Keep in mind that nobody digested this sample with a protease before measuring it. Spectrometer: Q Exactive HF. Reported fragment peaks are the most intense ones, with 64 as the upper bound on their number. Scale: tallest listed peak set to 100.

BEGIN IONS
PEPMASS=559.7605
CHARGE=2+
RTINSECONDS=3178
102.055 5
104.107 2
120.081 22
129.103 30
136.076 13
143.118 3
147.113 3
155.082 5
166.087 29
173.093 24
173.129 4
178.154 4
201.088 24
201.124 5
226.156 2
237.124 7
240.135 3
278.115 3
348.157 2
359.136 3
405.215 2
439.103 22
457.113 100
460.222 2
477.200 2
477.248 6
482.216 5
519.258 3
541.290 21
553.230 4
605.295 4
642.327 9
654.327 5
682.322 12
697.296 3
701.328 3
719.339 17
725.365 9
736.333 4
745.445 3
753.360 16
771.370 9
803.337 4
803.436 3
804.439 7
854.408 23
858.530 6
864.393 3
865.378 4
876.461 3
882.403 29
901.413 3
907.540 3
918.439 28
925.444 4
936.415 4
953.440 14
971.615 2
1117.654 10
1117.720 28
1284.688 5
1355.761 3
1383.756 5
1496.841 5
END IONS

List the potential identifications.
AEFEKNYAF
Probability: 0.99

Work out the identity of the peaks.
m/z 166.087: y1
m/z 237.124: y2
m/z 642.327: y5
m/z 771.370: y6
m/z 918.439: y7
m/z 201.088: b2
m/z 348.157: b3
m/z 477.200: b4
m/z 605.295: b5
m/z 719.339: b6
m/z 882.403: b7
m/z 953.440: b8
m/z 753.360: y6-H2O
m/z 901.413: y7-NH3
m/z 701.328: b6-H2O
m/z 864.393: b7-H2O
m/z 865.378: b7-NH3
m/z 936.415: b8-NH3
m/z 173.093: a2
m/z 854.408: a7
m/z 925.444: a8
m/z 278.115: internal-NY
m/z 405.215: internal-FEK
m/z 477.248: internal-KNYA
m/z 519.258: internal-FEKN
m/z 102.055: imm. E
m/z 120.081: imm. F
m/z 136.076: imm. Y

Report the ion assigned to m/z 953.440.
Assignment for m/z 953.440: b8, i.e. the first 8 residues (AEFEKNYA), charge 1+.

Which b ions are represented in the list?
b2, b3, b4, b5, b6, b7 and b8.

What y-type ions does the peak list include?
y1, y2, y5, y6 and y7.

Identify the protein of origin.
Neurogenic differentiation factor 1 (NEUROD1, Q13562), residues 291 to 299.